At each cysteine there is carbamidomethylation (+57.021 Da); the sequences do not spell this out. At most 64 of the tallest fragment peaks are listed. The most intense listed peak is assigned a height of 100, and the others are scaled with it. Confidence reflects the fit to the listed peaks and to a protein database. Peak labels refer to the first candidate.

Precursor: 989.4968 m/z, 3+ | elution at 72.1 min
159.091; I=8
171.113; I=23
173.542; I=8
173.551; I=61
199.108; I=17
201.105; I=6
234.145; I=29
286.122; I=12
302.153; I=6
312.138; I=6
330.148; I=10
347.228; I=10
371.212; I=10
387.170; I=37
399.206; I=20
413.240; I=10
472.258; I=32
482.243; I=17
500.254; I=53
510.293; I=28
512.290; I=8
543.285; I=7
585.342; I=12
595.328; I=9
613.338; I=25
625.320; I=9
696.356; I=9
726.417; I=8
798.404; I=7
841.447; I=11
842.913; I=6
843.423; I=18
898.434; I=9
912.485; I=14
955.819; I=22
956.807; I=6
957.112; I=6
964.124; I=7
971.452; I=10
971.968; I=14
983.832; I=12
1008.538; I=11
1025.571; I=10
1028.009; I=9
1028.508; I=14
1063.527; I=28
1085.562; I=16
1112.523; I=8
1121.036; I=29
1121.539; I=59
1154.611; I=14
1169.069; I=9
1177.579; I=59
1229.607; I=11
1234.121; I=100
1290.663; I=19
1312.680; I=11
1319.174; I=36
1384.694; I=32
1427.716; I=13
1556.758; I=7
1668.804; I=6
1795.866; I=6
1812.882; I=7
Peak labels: 1234.121 (y21++) | 1121.539 (y19++ isotope) | 1177.579 (y20++) | 500.254 (b5) | 387.170 (b4) | 1319.174 (y23++) | 472.258 (a5) | 1384.694 (y24++) | 1121.036 (y19++) | 234.145 (y2) | 510.293 (y4) | 1063.527 (y18++) | 613.338 (b6) | 171.113 (a2) | 955.819 (y25+++) | 399.206 (int(PMGI)) | 1290.663 (y22++) | 843.423 (y7) | 482.243 (b5-H2O) | 199.108 (b2) | 1085.562 (y9) | 1154.611 (b11) | 912.485 (b9) | 1028.508 (y17++ isotope) | 1427.716 (y12) | 286.122 (int(PMG)) | 983.832 (p-NH3+++) | 585.342 (a6) | 841.447 (b8) | 1312.680 (y11) | 1025.571 (b10) | 413.240 (int(ILDA)) | 347.228 (y3) | 330.148 (b3) | 1169.069 (y20-NH3++) | 625.320 (y5) | 898.434 (y15-NH3++) | 1028.009 (y17++) | 696.356 (y6) | 595.328 (b6-H2O) | 512.290 (int(PMGII)) | 1112.523 (y19-NH3++) | 726.417 (b7) | 1812.882 (y15) | 1556.758 (y13) | 543.285 (y9++) | 842.913 (y14++) | 312.138 (b3-H2O) | 302.153 (a3)
Possible sequences:
1. TPMGIILDALEQQEDNINKFADYISK [secure, 99%]
Modified residues: none; Molecular formula: C131H208N32O44S; Precursor error: -1.9 ppm; Share of listed intensity explained: 85%; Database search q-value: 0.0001; Observed mass: 2965.469 Da; Stretches of unproven order: N16-I17, N18-K19, S25-K26

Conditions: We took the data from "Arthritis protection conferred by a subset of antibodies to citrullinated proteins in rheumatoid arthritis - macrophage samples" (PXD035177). The sample analysed here came from Mus musculus. Sample details: material: macrophage protein extract; treatment: LPS stimulation overnight; dose: 500 ng/ml LPS; extract: immunoprecipitation with biotinylated monoclonal antibody. Digestion: trypsin. The mass spectrometer used was Orbitrap Fusion Lumos, with HCD as the fragmentation method.